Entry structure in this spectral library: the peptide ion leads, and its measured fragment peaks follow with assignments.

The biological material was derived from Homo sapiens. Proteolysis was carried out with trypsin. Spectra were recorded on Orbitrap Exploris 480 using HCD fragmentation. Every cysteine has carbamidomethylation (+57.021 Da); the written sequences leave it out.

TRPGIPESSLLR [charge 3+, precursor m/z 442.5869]
m=110.071;h=4
m=120.080;h=11
m=129.102;h=8
m=130.085;h=4
m=136.075;h=9
m=147.112;h=7
m=169.133;h=6
m=173.127;h=4
m=175.118;h=9 y1
m=182.128;h=100
m=199.106;h=8
m=199.179;h=14
m=210.122;h=32
m=217.135;h=6
m=227.102;h=6
m=241.128;h=4 b2-NH3
m=249.161;h=5
m=258.154;h=5 b2
m=295.076;h=12
m=296.699;h=6
m=323.206;h=10
m=354.230;h=14
m=383.274;h=9 y3-H2O
m=401.225;h=8 y7^2+
m=412.228;h=12 b4
m=434.150;h=4
m=451.176;h=6
m=488.316;h=5 y4
m=497.316;h=27 a5
m=525.312;h=26 b5
m=564.260;h=19
m=575.349;h=29 y5
m=600.330;h=8
m=641.291;h=6
m=677.343;h=100
m=686.380;h=6 y6-H2O
m=704.390;h=14 y6
m=772.327;h=3
m=776.410;h=7
m=801.442;h=7 y7
Confidence in the match: very high, 99%

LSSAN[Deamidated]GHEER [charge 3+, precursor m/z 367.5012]
m=110.071;h=5 immonium H
m=129.065;h=8
m=129.102;h=8
m=131.081;h=7
m=147.075;h=7
m=147.112;h=4
m=157.133;h=7
m=159.112;h=20
m=161.074;h=7
m=169.059;h=8
m=173.127;h=6 a2
m=175.118;h=32 y1
m=186.086;h=9
m=187.107;h=5
m=189.068;h=12
m=285.634;h=6 y4^2+
m=287.133;h=5 y2-NH3
m=293.648;h=5
m=304.159;h=13 y2
m=314.144;h=6 y5^2+
m=371.658;h=11 y6^2+
m=403.227;h=6
m=407.175;h=5 y7^2+
m=433.199;h=5 y3
m=448.212;h=8
m=460.248;h=15
m=475.266;h=5
m=476.273;h=8
m=487.259;h=4
m=505.268;h=4
m=545.300;h=4
m=546.303;h=11
m=547.284;h=56
m=570.258;h=4 y4
m=586.290;h=11
m=604.301;h=100
m=614.284;h=6
m=627.279;h=12 y5
m=742.309;h=10 y6
m=813.348;h=8 y7
Confidence in the match: very high, 99%